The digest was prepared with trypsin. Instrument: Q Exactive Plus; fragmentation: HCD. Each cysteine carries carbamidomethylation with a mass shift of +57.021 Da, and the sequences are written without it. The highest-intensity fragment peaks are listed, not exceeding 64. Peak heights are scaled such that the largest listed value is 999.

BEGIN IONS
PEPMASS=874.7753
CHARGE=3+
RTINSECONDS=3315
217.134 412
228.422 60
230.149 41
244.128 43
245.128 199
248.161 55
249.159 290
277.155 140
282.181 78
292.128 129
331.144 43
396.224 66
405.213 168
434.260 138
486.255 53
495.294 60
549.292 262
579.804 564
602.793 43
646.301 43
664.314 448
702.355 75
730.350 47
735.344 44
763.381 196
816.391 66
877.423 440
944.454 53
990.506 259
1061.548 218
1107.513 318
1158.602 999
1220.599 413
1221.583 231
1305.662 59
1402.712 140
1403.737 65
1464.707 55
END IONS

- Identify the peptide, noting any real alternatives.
  LYQMAQKDELPFPAINVN[Deamidated]DSVTK, 99%

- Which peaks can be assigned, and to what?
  [(248.161, "y2"), (434.260, "y4"), (549.292, "y5"), (664.314, "y6"), (763.381, "y7"), (877.423, "y8"), (990.506, "y9"), (1061.548, "y10"), (1158.602, "y11"), (579.804, "y11^2"), (1305.662, "y12"), (1402.712, "y13"), (277.155, "b2"), (405.213, "b3"), (735.344, "b6"), (1107.513, "b9"), (1220.599, "b10"), (1464.707, "b12"), (230.149, "y2-18"), (646.301, "y6-18"), (249.159, "a2"), (217.134, "internal-PF-28"), (244.128, "internal-KD"), (245.128, "internal-PF"), (282.181, "internal-PAI"), (292.128, "internal-YQ"), (331.144, "internal-QMA"), (396.224, "internal-PAIN"), (486.255, "internal-KDEL"), (495.294, "internal-PAINV")]

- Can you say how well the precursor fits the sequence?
  The calculated m/z equals 874.7755; accordingly, the error equals -0.2 ppm.

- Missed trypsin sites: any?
  It contains 1, located after K7.

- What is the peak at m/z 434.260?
  Peak m/z 434.260 -> y4: the last 4 residues (SVTK), charge 1+.